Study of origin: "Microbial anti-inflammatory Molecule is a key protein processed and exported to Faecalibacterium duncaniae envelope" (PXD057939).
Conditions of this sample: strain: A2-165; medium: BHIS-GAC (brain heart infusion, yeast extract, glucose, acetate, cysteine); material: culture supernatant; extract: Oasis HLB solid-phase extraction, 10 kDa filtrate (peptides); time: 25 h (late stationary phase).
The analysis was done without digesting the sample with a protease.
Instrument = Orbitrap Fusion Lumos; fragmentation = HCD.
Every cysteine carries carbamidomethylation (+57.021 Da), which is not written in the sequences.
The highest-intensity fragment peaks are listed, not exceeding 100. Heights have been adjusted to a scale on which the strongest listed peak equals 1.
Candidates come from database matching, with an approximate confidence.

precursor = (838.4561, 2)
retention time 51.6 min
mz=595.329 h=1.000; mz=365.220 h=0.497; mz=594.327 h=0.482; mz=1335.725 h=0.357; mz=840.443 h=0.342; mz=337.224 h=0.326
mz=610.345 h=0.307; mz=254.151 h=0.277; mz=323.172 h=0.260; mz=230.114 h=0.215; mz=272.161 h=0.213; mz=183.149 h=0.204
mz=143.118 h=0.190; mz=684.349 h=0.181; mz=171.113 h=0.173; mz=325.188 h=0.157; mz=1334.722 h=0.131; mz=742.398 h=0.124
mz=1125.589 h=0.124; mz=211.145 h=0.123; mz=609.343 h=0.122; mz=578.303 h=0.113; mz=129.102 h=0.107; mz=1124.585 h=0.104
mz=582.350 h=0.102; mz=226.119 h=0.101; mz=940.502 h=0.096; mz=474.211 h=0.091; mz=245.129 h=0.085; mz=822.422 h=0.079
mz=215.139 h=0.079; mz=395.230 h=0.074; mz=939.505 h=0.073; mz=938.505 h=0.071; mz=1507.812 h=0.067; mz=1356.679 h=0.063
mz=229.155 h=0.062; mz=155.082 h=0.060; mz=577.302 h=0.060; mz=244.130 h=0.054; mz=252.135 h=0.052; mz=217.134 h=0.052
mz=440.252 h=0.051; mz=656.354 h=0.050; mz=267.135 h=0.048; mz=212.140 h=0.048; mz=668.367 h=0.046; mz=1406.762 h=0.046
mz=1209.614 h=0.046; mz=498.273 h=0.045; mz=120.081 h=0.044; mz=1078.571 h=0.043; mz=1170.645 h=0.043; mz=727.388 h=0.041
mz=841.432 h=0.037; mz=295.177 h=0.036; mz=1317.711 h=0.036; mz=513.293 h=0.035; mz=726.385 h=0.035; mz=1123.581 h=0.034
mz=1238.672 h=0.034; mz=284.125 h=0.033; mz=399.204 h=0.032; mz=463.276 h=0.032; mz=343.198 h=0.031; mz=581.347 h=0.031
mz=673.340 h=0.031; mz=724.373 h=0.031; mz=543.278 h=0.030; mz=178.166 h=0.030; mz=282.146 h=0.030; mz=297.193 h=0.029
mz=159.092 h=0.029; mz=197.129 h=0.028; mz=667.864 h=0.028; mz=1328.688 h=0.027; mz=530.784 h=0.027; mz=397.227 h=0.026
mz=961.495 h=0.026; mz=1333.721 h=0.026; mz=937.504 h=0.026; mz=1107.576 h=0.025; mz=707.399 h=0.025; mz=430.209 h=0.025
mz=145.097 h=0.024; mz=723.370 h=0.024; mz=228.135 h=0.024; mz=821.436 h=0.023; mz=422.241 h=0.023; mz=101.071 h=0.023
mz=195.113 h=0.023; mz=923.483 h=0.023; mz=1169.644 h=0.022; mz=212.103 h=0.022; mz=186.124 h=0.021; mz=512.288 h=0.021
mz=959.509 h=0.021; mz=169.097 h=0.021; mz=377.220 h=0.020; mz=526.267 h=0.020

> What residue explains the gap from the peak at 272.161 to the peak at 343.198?
gap=71.037; residue=alanine (A); residue mass=71.037

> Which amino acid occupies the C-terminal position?
Phenylalanine, F.

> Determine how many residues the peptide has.
15 residues long.

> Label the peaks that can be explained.
267.135 [y2 +TF], 395.230 [y3 +K], 723.370 [y6 +DNV], 937.504 [y8 +TL], 1123.581 [y9 +W], 1333.721 [y11 +PI], 171.113 [b2 +AV], 272.161 [b3 +T], 343.198 [b4 +A], 440.252 [b5 +P], 377.220 [y3-H2O], 254.151 [b3-H2O], 325.188 [b4-H2O], 422.241 [b5-H2O], 143.118 [a2], 120.081 [immonium F], 159.092 [immonium W]

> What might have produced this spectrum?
{"AVTAPIWTLDNVKTF": "99%"}